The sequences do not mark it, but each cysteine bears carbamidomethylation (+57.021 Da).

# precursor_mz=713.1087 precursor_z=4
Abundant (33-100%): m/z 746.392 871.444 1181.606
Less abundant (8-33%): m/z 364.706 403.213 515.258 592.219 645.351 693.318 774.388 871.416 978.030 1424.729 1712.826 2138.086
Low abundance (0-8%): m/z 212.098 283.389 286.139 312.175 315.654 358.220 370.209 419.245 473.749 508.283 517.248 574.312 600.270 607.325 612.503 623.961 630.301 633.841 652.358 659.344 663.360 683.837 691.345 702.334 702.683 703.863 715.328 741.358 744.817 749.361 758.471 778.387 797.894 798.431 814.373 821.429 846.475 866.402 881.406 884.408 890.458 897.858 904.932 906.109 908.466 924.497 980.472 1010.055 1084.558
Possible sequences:
1. GIDVNDVSHVINYELPNVPEAYVHR (90%)
Mods: none | Error: -3.1 ppm | Bond coverage: 9 of 24 | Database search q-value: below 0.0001 | Protein match: DEAD-box ATP-dependent RNA helicase RhpA (CCNA_00878, A0A0H3C5T6) | Location: 308-332 | Taxon: Caulobacter vibrioides | Precursor neutral mass: 2848.406 Da | Order not fixed by the main ion series: G1-D3, V4-E14, N17-V18, Y22-V23, H24-R25
Explained peaks:
| m/z | ion |
|---|---|
| 312.175 | y(2) |
| 574.312 | y(4) |
| 645.351 | y(5) |
| 774.388 | y(6) |
| 871.444 | y(7) |
| 1084.558 | y(9) |
| 1181.606 | y(10) |
| 286.139 | b(3) |
| 778.387 | b(14) 2+ |
| 703.863 | y(12)-NH3 2+ |

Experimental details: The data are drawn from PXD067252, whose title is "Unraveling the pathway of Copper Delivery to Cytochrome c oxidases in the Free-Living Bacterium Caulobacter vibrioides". The sample was obtained from Caulobacter vibrioides NA1000. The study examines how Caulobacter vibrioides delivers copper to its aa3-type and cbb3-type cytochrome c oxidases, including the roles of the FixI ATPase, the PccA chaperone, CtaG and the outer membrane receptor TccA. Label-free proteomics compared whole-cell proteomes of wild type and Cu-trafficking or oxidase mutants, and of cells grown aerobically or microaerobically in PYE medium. Conditions of this sample: strain: NA1000; material: whole cells. The digesting enzyme was trypsin. Run on timsTOF Pro.